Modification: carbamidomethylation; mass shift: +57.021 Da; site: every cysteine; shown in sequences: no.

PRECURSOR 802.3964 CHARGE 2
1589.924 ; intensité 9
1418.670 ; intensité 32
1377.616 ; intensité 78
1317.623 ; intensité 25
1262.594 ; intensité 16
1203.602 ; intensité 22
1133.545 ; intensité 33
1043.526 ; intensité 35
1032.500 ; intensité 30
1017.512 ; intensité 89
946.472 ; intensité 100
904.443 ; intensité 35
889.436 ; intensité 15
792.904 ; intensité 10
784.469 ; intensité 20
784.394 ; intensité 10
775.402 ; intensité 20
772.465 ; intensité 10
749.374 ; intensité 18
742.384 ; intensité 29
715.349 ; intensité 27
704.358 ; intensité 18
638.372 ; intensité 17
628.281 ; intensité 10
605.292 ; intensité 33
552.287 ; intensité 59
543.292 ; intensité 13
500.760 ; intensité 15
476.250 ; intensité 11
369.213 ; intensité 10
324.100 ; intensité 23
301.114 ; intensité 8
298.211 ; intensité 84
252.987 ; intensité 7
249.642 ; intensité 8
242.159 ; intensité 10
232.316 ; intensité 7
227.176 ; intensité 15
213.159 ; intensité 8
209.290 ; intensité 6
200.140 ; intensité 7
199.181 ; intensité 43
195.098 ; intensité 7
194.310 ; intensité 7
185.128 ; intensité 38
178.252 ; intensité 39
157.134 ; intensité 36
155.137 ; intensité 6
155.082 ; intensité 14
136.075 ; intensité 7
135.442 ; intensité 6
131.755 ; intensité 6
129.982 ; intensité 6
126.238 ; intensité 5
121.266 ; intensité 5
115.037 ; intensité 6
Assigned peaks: y1 +R[+10.0083] = 185.13 | y3 +YQ = 476.25 | y4 +E = 605.29 | y5 +V = 704.36 | y6 +A = 775.40 | y7 +E = 904.44 | y8 +Q = 1032.50 | y9 +T = 1133.55 | y10 +E = 1262.59 | y11 +D = 1377.62 | b2 +IL = 227.18 | a2 = 199.18 | Imm-Y = 136.08
Rank 1: ILDETQEAVEYQR[+10.0083]
Reliability: very high, 99%
Elemental formula: C62[13C]6H108N14[15N]4O26
Backbone bonds with an ion: 10 of 12
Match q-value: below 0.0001
Source protein: Charged multivesicular body protein 6 (CHMP6, Q96FZ7)
Organism: Homo sapiens
Order not fixed by the main ion series: Y11-Q12

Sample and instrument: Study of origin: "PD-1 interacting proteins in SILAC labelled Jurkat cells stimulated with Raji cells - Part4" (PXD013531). Sampled organism(s): Homo sapiens. Recorded for this sample: strain: Jurkat T cells with heavy-labelled Raji B cells; material: PD-1-OST affinity-purified complexes from cell lysate; extract: Strep-Tactin affinity purification. Protease for the digest: trypsin. The spectra were recorded on Orbitrap Fusion Lumos. The software merged each recognised isotope cluster into one peak at charge 1.